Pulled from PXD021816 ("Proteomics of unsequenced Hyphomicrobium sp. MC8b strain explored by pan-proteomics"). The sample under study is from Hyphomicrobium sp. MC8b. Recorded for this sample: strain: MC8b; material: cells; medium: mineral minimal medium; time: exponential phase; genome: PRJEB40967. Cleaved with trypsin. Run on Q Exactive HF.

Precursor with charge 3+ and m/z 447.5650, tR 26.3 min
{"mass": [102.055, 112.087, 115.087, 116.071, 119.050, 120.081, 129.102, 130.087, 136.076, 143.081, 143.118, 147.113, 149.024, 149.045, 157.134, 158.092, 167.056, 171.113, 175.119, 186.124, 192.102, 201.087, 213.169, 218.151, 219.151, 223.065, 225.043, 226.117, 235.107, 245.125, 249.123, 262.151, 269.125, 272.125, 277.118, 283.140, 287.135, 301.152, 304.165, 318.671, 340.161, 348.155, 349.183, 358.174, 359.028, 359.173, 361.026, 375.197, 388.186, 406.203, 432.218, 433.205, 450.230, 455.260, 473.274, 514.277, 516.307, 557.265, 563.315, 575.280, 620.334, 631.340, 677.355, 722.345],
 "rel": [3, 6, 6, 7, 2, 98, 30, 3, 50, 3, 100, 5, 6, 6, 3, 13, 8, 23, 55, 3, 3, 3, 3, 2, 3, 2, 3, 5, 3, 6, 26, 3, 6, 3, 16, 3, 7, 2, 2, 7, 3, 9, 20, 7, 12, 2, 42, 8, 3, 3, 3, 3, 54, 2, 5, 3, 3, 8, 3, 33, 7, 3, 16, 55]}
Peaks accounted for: y1 at 175.12 | y2 at 262.15 | y4 at 450.23 | y5 at 563.32 | y6 at 620.33 | y7 at 677.36 | b3 at 349.18 | y1-NH3 at 158.09 | y2-NH3 at 245.13 | y4-H2O at 432.22 | y4-NH3 at 433.21 | b12-NH3++ at 575.28 | internal GKD at 301.15 | Imm-R-NH3 at 112.09 | Imm-Y at 136.08
First choice: YGKDSIGGITSSR (confident)
Modified residues: none
Elemental formula: C56H93N17O21
Calculated mass: 1339.6732 Da
Precursor error: -0.0 ppm
Explained intensity: 32%
Bond coverage: 7 of 12
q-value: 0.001
Order taken from the database: Y1-K3, D4-I6, T10-S11